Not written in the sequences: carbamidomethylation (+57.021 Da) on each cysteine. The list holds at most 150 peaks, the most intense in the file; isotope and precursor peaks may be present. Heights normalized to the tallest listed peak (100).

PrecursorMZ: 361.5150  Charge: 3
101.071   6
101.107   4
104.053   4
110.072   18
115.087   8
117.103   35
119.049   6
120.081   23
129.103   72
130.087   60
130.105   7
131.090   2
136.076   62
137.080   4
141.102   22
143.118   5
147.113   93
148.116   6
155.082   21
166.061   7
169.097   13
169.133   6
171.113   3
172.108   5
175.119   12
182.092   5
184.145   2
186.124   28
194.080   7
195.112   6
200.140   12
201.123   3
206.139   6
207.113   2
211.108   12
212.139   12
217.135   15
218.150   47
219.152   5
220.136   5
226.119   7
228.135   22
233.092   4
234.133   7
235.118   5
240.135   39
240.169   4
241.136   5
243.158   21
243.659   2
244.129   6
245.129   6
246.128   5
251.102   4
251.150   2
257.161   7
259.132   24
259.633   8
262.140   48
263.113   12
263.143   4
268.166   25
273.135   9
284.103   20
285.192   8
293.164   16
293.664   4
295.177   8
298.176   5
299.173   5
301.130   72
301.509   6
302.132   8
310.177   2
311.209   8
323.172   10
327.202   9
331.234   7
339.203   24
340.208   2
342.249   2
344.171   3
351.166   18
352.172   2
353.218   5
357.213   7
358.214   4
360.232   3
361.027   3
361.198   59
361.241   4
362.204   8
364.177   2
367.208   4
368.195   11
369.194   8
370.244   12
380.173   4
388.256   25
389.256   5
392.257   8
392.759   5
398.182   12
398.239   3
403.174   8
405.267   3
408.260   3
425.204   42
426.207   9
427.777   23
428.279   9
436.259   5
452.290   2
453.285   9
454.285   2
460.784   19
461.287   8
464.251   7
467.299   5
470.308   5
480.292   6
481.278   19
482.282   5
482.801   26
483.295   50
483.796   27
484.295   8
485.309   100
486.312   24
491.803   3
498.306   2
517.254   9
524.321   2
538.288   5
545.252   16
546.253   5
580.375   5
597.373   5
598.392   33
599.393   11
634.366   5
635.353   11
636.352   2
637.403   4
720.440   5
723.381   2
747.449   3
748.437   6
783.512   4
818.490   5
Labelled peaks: 147.113 y1 | 262.140 y2 | 425.204 y3 | 538.288 y4 | 301.130 b2 | 398.182 b3 | 545.252 b4 | 129.103 y1-H2O | 130.087 y1-NH3 | 244.129 y2-H2O | 380.173 b3-H2O | 273.135 a2 | 517.254 a4 | 358.214 int PFL | 101.107 imm(K) | 110.072 imm(H) | 120.081 imm(F) | 136.076 imm(Y) | 130.105 y1-H2O M+1 | 131.090 y1-NH3 M+1 | 137.080 imm(Y) M+1 | 148.116 y1 M+1 | 263.143 y2 M+1 | 302.132 b2 M+1 | 426.207 y3 M+1 | 546.253 b4 M+1
Suggested sequence: YHPFLYDK - 0.99
Mods: none
Mass error: -0.1 ppm
Explained intensity: 31%
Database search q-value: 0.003
Precursor neutral mass: 1081.523 Da
Stretches of unproven order: Y1-H2

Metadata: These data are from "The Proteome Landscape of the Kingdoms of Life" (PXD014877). The sample: organism: Gallus gallus; fraction: high-pH fraction 7. Enzymatic digestion was performed using trypsin. Setup: Q Exactive, HCD.